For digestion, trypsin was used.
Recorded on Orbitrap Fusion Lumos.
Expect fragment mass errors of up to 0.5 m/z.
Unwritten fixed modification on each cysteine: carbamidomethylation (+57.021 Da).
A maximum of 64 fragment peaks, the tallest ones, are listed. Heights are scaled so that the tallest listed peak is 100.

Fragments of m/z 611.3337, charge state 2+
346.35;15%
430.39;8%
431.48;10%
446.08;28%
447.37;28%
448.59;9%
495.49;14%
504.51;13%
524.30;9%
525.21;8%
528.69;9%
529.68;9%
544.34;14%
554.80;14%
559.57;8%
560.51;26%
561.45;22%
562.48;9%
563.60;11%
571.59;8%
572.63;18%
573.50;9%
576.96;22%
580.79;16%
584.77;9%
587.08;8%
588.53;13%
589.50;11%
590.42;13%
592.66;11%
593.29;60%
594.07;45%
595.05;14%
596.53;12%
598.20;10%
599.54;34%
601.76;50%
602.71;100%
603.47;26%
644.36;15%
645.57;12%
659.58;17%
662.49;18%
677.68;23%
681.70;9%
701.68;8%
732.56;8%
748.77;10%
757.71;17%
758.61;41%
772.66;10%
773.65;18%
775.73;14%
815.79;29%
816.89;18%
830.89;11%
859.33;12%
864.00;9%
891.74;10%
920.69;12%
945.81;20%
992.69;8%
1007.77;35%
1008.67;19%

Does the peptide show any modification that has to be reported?
Modifications to report: none.

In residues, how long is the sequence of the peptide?
11 residues long.

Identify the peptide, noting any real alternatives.
LTSFNVLTGNR
P(correct): 0.99
Runners-up: nothing close

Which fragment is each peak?
y(3): 346.35
y(4): 447.37
y(5): 560.51
y(6): 659.58
y(7): 773.65
y(8): 920.69
y(9): 1007.77
y(9)++: 504.51
b(6): 662.49
y(4)-NH3: 430.39
b(4)-H2O: 431.48
b(7)-NH3: 758.61
parent-H2O++: 602.71
y(9) 13C: 1008.67

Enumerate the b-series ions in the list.
b6.

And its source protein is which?
Peroxidase (SELMODRAFT_107369, D8S2U9), residues 290 to 300; the same sequence is also encoded elsewhere (other genes: 1).

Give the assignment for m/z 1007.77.
m/z 1007.77 is labelled y(9), which refers to the last 9 residues (SFNVLTGNR), charge 1+.

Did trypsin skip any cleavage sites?
No site was missed.